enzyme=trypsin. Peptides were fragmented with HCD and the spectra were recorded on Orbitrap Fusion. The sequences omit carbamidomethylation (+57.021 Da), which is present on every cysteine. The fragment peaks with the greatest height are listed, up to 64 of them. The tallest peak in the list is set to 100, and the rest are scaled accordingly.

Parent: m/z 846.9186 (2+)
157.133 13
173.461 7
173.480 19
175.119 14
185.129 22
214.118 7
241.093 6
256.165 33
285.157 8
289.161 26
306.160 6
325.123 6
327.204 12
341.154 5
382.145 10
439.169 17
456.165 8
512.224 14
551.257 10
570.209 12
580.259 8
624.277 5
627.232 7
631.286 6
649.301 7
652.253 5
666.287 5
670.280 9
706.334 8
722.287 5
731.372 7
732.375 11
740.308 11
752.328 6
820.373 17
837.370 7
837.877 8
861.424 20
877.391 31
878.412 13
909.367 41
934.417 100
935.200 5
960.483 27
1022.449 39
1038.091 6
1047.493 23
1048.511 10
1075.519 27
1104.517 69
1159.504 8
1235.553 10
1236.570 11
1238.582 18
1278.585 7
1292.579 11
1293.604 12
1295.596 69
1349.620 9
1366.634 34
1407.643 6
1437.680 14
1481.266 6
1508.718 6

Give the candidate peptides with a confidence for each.
ALAAAGYDVEK[GG]NNSR 0.99

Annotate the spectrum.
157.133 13 a_2
173.461 7 unassigned
173.480 19 unassigned
175.119 14 y_1
185.129 22 b_2
214.118 7 internal AAA
241.093 6 unassigned
256.165 33 b_3
285.157 8 unassigned
289.161 26 unassigned
306.160 6 unassigned
325.123 6 unassigned
327.204 12 b_4
341.154 5 unassigned
382.145 10 unassigned
439.169 17 unassigned
456.165 8 unassigned
512.224 14 unassigned
551.257 10 unassigned
570.209 12 unassigned
580.259 8 unassigned
624.277 5 unassigned
627.232 7 unassigned
631.286 6 unassigned
649.301 7 unassigned
652.253 5 unassigned
666.287 5 unassigned
670.280 9 unassigned
706.334 8 unassigned
722.287 5 unassigned
731.372 7 unassigned
732.375 11 y_5
740.308 11 unassigned
752.328 6 unassigned
820.373 17 unassigned
837.370 7 unassigned
837.877 8 unassigned
861.424 20 y_6
877.391 31 unassigned
878.412 13 unassigned
909.367 41 unassigned
934.417 100 unassigned
935.200 5 unassigned
960.483 27 y_7
1022.449 39 unassigned
1038.091 6 unassigned
1047.493 23 unassigned
1048.511 10 unassigned
1075.519 27 y_8
1104.517 69 unassigned
1159.504 8 unassigned
1235.553 10 unassigned
1236.570 11 unassigned
1238.582 18 y_9
1278.585 7 y_10-NH3
1292.579 11 unassigned
1293.604 12 unassigned
1295.596 69 y_10
1349.620 9 y_11-NH3
1366.634 34 y_11
1407.643 6 unassigned
1437.680 14 y_12
1481.266 6 unassigned
1508.718 6 y_13